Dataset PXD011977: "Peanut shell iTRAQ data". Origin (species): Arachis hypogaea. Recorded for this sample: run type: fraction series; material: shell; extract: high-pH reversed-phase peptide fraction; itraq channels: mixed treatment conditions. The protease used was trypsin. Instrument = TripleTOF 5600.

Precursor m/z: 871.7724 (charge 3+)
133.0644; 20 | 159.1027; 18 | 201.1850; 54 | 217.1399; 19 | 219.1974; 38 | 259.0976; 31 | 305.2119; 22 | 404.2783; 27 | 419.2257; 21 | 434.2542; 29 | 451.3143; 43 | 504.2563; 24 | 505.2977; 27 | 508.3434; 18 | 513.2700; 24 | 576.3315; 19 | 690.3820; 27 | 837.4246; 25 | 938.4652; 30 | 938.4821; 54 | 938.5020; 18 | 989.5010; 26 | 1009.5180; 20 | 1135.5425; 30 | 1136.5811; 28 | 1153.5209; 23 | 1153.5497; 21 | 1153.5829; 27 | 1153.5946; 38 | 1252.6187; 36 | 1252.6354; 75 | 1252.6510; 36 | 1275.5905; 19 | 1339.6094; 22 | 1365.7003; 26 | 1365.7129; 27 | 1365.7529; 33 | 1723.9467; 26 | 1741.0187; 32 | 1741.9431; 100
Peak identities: 305.2119 = cleaved tag, 451.3143 = y1, 989.5010 = y15++, 1009.5180 = y6
Top hit: SEGSGFAALQEVVVETGEENEK[+304.2054] (prob. 60%)
Precursor neutral mass: 2612.295 Da